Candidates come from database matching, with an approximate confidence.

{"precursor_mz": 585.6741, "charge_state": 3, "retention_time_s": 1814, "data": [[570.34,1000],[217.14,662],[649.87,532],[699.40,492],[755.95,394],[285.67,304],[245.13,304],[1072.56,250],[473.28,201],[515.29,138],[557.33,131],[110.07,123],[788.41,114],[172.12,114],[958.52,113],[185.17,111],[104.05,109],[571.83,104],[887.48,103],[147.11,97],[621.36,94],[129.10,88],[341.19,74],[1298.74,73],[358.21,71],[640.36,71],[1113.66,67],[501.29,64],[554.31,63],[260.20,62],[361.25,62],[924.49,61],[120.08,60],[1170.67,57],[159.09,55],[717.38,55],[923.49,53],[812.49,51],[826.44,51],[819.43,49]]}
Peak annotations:
* 147.11 = y(1)
* 260.20 = y(2)
* 361.25 = y(3)
* 1113.66 = y(10)
* 557.33 = y(10)++
* 1170.67 = y(11)
* 621.36 = y(12)++
* 1298.74 = y(13)
* 649.87 = y(13)++
* 699.40 = y(14)++
* 755.95 = y(15)++
* 812.49 = y(16)++
* 245.13 = b(2)
* 358.21 = b(3)
* 129.10 = y(1)-H2O
* 217.14 = a(2)
* 104.05 = M immonium
Potential peptides: {"MIIVGAGPGDKELITIK": "99%"}
Elemental formula: C79H139N19O23S; Calculated monoisotopic mass: 1754.0012 Da; Error: -0.4 ppm; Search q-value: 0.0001; Organism: Methanococcus maripaludis; Precursor neutral mass: 1754.000 Da; Residues the ladder does not order: P8-I14
Probable second peptide in the scan: FGVIHYAVANIPGAVAR/3 at m/z 585.66, with y(5) 473.28, b(5) 554.31, y(6) 570.34, b(6) 717.38, b(7) 788.41, b(8) 887.48, b(9) 958.52, b(10) 1072.56

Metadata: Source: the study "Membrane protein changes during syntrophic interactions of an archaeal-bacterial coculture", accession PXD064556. The study covers Nitratidesulfovibrio vulgaris str. Hildenborough and Methanococcus maripaludis S2. The sample: treatment: monoculture; material: whole cells; medium: CCMA medium, anaerobic, 37 °C; time: stationary phase. Cleavage enzyme: trypsin. How were the spectra acquired? On Orbitrap Exploris 480, using HCD.